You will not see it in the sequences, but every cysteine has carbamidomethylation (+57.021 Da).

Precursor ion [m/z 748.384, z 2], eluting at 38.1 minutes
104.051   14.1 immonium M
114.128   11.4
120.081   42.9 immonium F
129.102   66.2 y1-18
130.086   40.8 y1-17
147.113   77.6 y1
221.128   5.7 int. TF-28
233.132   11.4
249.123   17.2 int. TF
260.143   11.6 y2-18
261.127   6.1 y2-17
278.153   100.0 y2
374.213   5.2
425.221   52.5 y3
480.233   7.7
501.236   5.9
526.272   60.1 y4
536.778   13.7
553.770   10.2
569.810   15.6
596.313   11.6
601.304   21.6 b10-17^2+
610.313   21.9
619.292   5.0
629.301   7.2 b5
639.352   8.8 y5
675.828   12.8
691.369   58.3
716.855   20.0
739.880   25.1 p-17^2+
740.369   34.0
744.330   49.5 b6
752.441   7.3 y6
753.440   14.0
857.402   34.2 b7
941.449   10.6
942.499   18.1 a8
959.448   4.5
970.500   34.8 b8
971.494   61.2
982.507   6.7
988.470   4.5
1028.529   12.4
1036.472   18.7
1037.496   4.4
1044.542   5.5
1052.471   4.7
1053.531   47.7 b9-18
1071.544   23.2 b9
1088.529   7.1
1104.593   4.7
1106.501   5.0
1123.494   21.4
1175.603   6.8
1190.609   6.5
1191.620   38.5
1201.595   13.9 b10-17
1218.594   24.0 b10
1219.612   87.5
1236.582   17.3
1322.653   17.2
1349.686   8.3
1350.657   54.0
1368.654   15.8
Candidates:
#1 DKDRNDIITFMK (prob. 0.99)
Molecular formula: C64H106N18O21S
Calculated monoisotopic mass: 1494.7501 Da
Explained intensity: 54%
Cleavages seen: 7 of 11
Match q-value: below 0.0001
Organism: Sordaria macrospora
Neutral mass: 1494.753 Da
Residues whose order the peaks leave open: D1-N5

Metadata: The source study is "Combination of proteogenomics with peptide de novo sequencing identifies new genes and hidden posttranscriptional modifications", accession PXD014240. In terms of species, the sample is from Sordaria macrospora. Experimental condition: strain: R19027 (wild type); genotype: wild type; genome: PRJNA391581; material: mycelium; time: 7 days; medium: BMM liquid medium; method: trypsin digestion, pH 8. Protease: trypsin.